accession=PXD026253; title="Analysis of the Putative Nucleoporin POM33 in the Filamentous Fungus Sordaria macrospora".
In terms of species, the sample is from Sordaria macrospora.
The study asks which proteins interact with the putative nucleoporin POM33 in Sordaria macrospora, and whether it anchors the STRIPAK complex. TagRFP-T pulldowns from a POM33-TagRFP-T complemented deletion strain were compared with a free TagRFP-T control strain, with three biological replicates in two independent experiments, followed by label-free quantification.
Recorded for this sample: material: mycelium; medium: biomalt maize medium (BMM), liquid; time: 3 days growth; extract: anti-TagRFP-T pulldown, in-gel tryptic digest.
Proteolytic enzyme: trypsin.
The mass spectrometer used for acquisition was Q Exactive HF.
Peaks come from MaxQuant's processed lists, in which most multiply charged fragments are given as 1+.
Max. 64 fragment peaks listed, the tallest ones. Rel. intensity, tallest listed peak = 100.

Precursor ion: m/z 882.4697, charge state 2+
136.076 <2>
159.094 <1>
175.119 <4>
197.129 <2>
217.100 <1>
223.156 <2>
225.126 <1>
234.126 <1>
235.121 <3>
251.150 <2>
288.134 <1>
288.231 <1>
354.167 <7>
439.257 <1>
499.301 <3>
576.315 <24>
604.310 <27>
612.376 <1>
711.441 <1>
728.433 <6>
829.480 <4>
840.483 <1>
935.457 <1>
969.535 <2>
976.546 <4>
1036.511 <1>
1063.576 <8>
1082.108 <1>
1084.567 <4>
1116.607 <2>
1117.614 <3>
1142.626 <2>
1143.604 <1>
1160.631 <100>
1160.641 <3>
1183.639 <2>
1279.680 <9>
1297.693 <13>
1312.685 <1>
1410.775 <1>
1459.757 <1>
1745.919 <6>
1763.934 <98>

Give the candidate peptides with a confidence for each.
[-17.0265]-QIELHPSFTPTLLER
P(correct): 0.99

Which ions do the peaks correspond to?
[(175.12, "y1"), (197.13, "a2"), (223.16, "int(LH-CO)"), (225.13, "b2"), (235.12, "int(HP)"), (251.15, "int(LH)"), (354.17, "b3"), (576.32, "a5"), (604.31, "b5"), (728.43, "y6"), (829.48, "y7"), (935.46, "b8"), (976.55, "y8"), (1036.51, "b9"), (1063.58, "y9"), (1142.63, "y10-H2O"), (1143.60, "y10-NH3"), (1160.63, "y10"), (1279.68, "y11-H2O"), (1297.69, "y11"), (1410.78, "y12"), (1763.93, "prec")]

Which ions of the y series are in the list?
y1, y6, y7, y8, y9, y10, y11 and y12.

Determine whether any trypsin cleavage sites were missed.
None were missed.